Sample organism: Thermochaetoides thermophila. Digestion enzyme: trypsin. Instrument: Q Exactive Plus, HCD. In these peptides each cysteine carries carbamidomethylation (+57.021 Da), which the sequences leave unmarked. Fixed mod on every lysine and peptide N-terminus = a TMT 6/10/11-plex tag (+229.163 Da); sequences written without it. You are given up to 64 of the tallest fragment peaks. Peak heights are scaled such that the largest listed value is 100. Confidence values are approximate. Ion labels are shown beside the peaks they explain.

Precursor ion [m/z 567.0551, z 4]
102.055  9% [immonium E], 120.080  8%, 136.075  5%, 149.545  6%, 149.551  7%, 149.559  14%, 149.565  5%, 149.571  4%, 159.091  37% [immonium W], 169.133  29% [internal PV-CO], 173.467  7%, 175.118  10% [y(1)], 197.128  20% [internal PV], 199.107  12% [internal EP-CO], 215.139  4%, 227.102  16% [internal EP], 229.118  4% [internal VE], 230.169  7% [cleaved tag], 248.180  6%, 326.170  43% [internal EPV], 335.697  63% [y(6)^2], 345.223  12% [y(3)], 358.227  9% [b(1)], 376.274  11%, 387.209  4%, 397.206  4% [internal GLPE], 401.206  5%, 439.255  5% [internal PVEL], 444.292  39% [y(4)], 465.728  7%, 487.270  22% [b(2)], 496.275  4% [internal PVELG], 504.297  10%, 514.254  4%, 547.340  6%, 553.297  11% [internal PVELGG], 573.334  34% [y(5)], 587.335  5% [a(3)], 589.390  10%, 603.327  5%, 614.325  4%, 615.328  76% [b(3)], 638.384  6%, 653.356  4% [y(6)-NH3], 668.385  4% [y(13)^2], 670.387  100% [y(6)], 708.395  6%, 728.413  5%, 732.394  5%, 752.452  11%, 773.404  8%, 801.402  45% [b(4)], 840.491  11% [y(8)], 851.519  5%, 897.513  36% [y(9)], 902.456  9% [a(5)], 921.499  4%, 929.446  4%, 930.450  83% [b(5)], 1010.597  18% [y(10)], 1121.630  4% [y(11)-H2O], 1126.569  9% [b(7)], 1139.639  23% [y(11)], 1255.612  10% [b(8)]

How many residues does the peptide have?
Its length is 18 residues.

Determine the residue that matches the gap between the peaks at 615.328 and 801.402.
The spacing comes out at 186.074. That corresponds to tryptophan (W), residue mass 186.079.

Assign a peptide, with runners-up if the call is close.
QEQWEPVELGGLPEVAVR [firm, 99%]

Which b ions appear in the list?
b1, b2, b3, b4, b5, b7 and b8.

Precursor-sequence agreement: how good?
From the calculated m/z, 567.0574, an error of -4.0 ppm follows.

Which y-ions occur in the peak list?
y1, y3, y4, y5, y6, y8, y9, y10, y11 and y13.

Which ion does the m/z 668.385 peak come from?
Peak m/z 668.385 -> y(13)^2: the last 13 residues (PVELGGLPEVAVR), charge 2+.